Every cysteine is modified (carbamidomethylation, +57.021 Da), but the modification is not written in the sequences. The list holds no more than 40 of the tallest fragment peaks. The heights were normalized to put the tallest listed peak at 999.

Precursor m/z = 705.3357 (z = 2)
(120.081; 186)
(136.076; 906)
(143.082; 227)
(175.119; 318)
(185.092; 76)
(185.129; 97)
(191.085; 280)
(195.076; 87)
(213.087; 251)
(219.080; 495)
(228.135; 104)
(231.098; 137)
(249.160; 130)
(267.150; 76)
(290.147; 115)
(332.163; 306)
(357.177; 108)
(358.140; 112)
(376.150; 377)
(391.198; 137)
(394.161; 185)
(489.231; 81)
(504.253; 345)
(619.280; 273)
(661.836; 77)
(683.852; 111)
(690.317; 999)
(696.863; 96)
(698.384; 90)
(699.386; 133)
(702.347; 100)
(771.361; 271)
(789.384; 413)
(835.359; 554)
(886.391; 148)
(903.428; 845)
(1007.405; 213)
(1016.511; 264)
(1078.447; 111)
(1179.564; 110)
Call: ETYLNVADNSGAR (high)
Monoisotopic mass: 1408.6583 Da | Explained intensity: 58% | Cleavages seen: 8 of 12 | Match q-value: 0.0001
Ions assigned:
- imm. Y, 136.076
- y_1, 175.119
- b_2-18, 213.087
- internal LN, 228.135
- b_2, 231.098
- b_3-18, 376.150
- internal YLN, 391.198
- b_3, 394.161
- b_4-18, 489.231
- y_5, 504.253
- y_6, 619.280
- y_7, 690.317
- b_6-18, 702.347
- y_8, 789.384
- y_9, 903.428
- y_10, 1016.511

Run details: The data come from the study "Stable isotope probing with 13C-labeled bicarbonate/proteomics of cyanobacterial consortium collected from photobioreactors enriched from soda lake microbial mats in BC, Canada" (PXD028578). Sample details: organism: cyanobacterial consortium (Candidatus Phormidium alkaliphilum with heterotrophic bacteria); material: cell pellet; treatment: 13C-bicarbonate (2% 13C); setting: stirred photobioreactor, 16:8 h light:dark. The proteins had been digested by trypsin. Setup: Q Exactive, HCD.